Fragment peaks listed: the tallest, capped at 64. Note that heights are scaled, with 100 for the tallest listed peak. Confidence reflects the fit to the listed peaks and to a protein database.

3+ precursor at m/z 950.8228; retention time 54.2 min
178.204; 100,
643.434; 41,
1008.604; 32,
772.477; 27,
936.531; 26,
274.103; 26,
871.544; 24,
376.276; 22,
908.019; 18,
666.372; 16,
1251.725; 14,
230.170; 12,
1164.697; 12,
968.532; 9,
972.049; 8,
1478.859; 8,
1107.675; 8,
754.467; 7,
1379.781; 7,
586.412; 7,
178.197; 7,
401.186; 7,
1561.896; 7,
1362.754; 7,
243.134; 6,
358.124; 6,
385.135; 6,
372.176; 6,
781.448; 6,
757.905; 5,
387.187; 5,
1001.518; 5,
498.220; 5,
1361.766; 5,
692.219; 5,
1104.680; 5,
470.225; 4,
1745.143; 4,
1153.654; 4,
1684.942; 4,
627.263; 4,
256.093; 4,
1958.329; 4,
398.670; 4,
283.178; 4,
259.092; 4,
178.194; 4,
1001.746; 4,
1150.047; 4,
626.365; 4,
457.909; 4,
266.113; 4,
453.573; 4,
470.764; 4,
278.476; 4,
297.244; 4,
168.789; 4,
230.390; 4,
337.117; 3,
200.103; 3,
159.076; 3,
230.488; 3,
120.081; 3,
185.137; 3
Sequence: TGDLEEAQAGP[Oxidation]GVMVQSGVHVEGPLK[TMT6plex]
How sure: 60%
Alternative assignments: TGDLEEAQAGPGVM[Oxidation]VQSGVHVEGPLK[TMT6plex] (35%)
Protein's organism: Mus musculus
Precursor neutral mass: 2849.447 Da
Annotation (first sequence):
- 159.076: b2
- 200.103: internal AQ
- 230.170: intact tag
- 243.134: internal LE
- 256.093: b3-H2O
- 259.092: internal EE
- 274.103: b3
- 372.176: internal LEE
- 376.276: y1
- 387.187: b4
- 401.186: internal P[Oxidation]GVM
- 498.220: b5-H2O
- 586.412: y3
- 626.365: y10^2
- 627.263: b6-H2O
- 643.434: y4
- 754.467: y5-H2O
- 772.477: y5
- 871.544: y6
- 968.532: y17^2
- 1008.604: y7
- 1107.675: y8
- 1164.697: y9
- 1251.725: y10
- 1361.766: y11-H2O
- 1362.754: y11-NH3
- 1379.781: y11
- 1478.859: y12

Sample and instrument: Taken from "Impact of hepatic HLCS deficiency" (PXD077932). Sample organism: Mus musculus. Conditions of this sample: run type: fraction series; material: liver; genotype: Hlcs floxed; time: 24 h fasted; tmt mix: eGFP-injected control and iCre-injected Hlcs liver knockout; fraction: 23. Protease for the digest: trypsin. Fragmentation was carried out by HCD, with Orbitrap Fusion Lumos as the instrument.